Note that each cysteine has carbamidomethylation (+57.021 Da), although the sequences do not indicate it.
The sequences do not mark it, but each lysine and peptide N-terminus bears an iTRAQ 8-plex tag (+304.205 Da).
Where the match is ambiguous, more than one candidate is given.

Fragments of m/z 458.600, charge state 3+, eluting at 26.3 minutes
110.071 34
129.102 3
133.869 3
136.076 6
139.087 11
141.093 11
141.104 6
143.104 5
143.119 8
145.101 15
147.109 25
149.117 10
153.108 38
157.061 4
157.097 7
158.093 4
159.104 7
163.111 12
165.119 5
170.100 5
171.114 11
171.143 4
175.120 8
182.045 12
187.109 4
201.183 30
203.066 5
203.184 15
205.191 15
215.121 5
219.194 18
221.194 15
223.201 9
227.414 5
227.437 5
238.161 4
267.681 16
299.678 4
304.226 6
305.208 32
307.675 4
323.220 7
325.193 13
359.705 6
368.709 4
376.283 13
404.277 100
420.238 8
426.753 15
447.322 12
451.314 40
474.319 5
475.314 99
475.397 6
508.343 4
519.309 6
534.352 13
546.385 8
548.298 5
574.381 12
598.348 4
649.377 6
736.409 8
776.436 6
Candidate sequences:
1. VAVSDM[Oxidation]K 95%
Formula: C45[13C]14H104N14[15N]2O18S
Backbone bonds with an ion: 5 of 6
Measured neutral mass: 1372.778 Da
Order not shown by the fragments: S4-D5
What each peak is: [(404.277, "b1"), (475.314, "b2"), (451.314, "y1"), (305.208, "intact tag"), (267.681, "y2-CH4SO++"), (376.283, "a1"), (534.352, "y2-CH4SO"), (447.322, "a2"), (574.381, "b3"), (736.409, "y4-CH4SO"), (546.385, "a3"), (776.436, "b5"), (649.377, "y3-CH4SO"), (299.678, "y2++"), (598.348, "y2")]

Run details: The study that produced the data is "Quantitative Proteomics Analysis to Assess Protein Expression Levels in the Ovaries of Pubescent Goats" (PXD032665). The material is from Capra hircus. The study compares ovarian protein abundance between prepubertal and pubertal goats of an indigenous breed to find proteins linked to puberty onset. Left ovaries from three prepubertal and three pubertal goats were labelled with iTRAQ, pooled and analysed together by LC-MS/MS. Sample conditions: strain: Anhui white goat; material: ovary; itraq mix: prepubertal and pubertal ovaries. Proteins were subjected to digestion with trypsin. The experiment used Q Exactive HF as its mass spectrometer.